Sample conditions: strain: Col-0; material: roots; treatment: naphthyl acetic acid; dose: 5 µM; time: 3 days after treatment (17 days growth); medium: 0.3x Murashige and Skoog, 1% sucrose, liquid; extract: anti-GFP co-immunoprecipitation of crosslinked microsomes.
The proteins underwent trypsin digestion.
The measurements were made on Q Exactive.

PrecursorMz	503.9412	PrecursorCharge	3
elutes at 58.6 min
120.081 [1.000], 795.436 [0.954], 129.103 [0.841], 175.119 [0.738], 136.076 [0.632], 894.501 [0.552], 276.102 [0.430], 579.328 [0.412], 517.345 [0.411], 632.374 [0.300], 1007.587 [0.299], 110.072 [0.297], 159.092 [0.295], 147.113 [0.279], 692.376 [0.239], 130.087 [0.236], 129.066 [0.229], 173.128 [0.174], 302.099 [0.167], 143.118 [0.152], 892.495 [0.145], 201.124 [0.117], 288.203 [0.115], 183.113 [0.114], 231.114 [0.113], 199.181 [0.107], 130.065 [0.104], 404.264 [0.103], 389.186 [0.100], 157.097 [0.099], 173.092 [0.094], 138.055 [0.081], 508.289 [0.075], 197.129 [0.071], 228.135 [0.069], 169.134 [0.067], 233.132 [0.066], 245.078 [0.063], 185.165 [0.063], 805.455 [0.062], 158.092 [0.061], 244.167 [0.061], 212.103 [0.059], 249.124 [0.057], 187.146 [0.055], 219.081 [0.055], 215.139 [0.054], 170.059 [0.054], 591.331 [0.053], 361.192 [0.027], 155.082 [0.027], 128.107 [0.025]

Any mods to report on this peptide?
Yes. Reportable: oxidation on M6.

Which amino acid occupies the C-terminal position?
R (arginine).

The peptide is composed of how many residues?
Its length is 14 residues.

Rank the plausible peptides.
GAVGAM[+15.9949]LVYDITKR
Probability: 99%
Could also be: -

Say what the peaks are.
y1 at 175.12, y3 at 404.26, y4 at 517.35, y5 at 632.37, y6 at 795.44, y7 at 894.50, y8 at 1007.59, b2 at 129.07, b3 at 228.14, y1-NH3 at 158.09, int. GAM[+15.9949] at 276.10, int. GAM[+15.9949]L at 389.19, imm(Y) at 136.08

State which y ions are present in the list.
y1, y3, y4, y5, y6, y7 and y8.

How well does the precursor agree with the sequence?
Taking 503.9413 as the calculated m/z, the error equals -0.2 ppm.

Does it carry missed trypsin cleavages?
Yes, 1; the enzyme did not cut after K13.

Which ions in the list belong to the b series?
b2 and b3.